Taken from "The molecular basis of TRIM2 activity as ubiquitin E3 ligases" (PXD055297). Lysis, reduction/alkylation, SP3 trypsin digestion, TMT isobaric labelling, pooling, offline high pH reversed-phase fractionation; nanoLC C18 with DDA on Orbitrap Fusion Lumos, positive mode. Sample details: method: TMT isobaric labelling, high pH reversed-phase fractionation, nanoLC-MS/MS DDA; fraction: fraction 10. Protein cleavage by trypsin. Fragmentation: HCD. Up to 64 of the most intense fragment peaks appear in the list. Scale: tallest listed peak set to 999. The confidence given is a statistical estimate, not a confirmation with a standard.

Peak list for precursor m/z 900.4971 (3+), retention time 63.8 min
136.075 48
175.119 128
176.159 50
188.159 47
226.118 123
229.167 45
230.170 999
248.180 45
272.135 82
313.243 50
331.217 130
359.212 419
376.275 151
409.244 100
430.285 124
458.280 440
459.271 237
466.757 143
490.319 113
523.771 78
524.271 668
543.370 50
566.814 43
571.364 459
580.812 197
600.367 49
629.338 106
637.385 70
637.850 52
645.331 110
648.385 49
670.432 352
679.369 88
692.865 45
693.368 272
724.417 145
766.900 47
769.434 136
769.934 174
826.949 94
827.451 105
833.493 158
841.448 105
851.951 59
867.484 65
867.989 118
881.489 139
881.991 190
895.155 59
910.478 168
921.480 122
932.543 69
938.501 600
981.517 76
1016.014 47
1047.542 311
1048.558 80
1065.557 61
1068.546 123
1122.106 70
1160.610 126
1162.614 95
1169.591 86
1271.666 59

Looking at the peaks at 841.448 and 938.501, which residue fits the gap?
Observed difference: 97.053. Matching residue: proline (P). Residue mass: 97.053.

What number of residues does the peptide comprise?
Residue count: 20.

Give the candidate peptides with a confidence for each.
[+229.1629]-EVIVYVDDNQK[+229.1629]PPVGEGLNR - 99%

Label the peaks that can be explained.
tag ion at 230.170; y9 at 938.501; b3 at 571.364; b2 at 458.280; b1 at 359.212; b4 at 670.432; y4 at 459.271; b11 2+ isotope at 881.991; y12 2+ isotope at 769.934; b5 at 833.493; b11 2+ at 881.489; y12 2+ at 769.434; a1 at 331.217; y1 at 175.119; a2 at 430.285; y9-NH3 at 921.480; y6 at 645.331; y13 2+ isotope at 827.451; y8 at 841.448; b8 at 1162.614; y13 2+ at 826.949; y2-NH3 at 272.135; a3 at 543.370; NQK[+229.1629] internal at 600.367; y10 2+ at 648.385; Y immonium at 136.075
Another precursor seems to contribute: [+229.1629]-DK[+229.1629]DDDLPQFTSAGESFNK[+229.1629] (3+, m/z 901.14): y1 at 376.275; y2 at 490.319; y3 at 637.385; y4 at 724.417; y6 at 910.478; y7 at 981.517; y8 at 1068.546; b6 at 1160.610; y9 at 1169.591